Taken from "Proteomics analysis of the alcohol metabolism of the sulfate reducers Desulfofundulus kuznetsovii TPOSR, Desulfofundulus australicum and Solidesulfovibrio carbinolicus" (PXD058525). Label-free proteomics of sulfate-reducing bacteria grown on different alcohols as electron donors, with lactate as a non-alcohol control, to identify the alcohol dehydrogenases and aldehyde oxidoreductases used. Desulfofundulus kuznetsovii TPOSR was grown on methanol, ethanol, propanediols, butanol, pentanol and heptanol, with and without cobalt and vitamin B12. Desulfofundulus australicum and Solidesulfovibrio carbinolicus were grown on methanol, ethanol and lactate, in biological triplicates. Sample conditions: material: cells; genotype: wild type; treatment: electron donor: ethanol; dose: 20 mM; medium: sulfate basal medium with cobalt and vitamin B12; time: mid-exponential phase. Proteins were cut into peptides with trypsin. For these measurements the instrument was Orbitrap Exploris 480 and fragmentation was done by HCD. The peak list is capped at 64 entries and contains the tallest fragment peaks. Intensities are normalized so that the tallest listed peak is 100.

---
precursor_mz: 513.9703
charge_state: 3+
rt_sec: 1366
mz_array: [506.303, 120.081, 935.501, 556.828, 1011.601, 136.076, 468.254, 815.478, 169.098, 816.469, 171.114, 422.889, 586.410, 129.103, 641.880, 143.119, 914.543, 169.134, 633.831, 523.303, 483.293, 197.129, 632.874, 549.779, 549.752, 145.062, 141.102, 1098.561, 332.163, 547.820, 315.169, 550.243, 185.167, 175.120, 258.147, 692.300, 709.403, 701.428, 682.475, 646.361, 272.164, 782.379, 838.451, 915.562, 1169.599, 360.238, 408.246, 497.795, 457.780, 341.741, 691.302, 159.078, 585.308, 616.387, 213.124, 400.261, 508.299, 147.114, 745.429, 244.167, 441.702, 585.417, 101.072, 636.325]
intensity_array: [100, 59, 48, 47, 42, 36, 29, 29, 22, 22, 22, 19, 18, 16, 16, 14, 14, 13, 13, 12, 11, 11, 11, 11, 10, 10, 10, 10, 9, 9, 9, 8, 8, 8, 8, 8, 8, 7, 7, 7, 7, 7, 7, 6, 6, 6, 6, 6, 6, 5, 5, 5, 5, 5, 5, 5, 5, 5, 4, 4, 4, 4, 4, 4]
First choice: SGLGLTPVNDGKIIR (prob. 99%)
Mods: none; Mass error: +7.2 ppm; Bonds covered: 10 of 14; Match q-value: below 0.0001; Protein match: Ribosome-recycling factor (frr, A0A4P6HIY7); Residues the ladder does not order: S1-G2, G11-I14
Fragment assignments:
ion	m/z
y9++	506.30
y10++	556.83
y9	1011.60
y7	815.48
y5	586.41
y12++	641.88
y8	914.54
y12-H2O++	632.87
b2	145.06
y10-H2O++	547.82
b4	315.17
y1	175.12
b3	258.15
y6	701.43
int. GLT	272.16
y7++	408.25
y9-NH3++	497.80
y8++	457.78
precursor-NH3+++	508.30
Apparently also in the isolation window: GAFPAYPESVYGKR [z=3] - y3 360.24, y4 523.30, y6 709.40, y7 838.45, y8 935.50, y9 1098.56, y10 1169.60